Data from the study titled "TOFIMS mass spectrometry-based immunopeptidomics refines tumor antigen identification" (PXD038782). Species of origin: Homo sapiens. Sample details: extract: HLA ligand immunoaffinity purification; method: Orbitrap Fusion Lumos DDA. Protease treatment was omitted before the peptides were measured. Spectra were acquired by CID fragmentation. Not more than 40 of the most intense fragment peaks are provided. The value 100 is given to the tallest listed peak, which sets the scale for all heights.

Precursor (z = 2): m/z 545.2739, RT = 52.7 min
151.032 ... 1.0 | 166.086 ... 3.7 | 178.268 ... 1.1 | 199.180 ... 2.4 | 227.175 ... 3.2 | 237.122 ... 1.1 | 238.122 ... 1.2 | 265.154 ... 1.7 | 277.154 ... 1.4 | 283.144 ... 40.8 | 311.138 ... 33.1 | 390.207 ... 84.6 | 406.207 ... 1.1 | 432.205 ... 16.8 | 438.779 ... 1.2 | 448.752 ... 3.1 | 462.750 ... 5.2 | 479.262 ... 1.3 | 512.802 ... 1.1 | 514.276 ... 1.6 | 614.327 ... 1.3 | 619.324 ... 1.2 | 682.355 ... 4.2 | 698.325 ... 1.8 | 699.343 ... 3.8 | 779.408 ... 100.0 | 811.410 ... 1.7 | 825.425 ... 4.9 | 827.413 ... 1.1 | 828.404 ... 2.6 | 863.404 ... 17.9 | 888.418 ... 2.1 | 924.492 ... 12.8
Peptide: YFPPKGYAF
Posterior probability: 0.98
PTMs: none
Molecular formula: C57H72N10O12
Calculated mass: 1088.5331 Da
Precursor mass error: +0.1 ppm
Matched intensity: 74%
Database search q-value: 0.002
Precursor neutral mass: 1088.533 Da
Order not fixed by the main ion series: Y1-F2, P4-Y7
Annotation:
ion	m/z
y1	166.086
y2	237.122
y6	682.355
y7	779.408
y7++	390.207
b2	311.138
a2	283.144
internal PPKGYA	614.327